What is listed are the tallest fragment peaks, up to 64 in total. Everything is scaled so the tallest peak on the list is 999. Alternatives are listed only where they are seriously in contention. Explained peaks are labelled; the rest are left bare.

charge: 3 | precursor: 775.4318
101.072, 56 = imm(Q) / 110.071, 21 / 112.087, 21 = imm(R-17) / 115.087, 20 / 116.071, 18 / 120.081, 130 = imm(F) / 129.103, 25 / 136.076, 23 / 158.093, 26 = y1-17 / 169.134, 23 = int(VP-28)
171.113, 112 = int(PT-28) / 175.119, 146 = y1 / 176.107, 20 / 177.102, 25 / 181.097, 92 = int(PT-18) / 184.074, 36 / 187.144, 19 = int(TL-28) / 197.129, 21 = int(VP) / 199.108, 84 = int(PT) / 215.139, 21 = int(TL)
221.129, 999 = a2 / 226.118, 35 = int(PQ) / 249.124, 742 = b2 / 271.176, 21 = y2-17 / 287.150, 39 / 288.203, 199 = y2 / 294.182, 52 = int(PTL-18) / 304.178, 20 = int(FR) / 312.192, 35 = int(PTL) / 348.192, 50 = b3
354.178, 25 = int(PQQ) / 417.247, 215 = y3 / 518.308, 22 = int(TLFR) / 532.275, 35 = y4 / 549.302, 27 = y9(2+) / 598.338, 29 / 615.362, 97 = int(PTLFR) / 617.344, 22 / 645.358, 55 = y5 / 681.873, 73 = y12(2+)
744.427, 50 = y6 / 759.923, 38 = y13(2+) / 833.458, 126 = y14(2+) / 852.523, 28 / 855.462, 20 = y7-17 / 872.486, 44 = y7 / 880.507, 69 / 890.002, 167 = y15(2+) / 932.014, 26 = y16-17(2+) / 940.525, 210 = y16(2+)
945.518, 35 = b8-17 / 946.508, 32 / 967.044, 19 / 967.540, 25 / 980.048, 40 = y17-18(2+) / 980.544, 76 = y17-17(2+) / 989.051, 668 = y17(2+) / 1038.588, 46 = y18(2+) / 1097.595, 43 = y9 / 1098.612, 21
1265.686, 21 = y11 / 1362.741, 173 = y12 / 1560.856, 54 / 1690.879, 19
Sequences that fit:
- TFVPTLFRPPAPQQVLDELR - near certain, 99%
Modifications: none
Precursor error: +2.0 ppm
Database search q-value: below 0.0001
From protein: Large ribosomal subunit protein uL24m (mrpl40, Q7RXU7)
Protein positions: 258-277
Organism: Neurospora crassa
Measured neutral mass: 2323.274 Da
Residues the ladder does not order: T1-F2, P10-A11, P12-Q13

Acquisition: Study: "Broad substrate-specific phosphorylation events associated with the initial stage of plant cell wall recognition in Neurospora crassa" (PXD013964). Source species: Neurospora crassa. Sample conditions: strain: FGSC 2489; genotype: wild type; medium: Vogel's salts, pre-grown on 2% sucrose; treatment: D-galacturonic acid + L-rhamnose; dose: 1 mM each; time: 2 minute. The protein sample was treated with trypsin for digestion. Acquired on Q Exactive.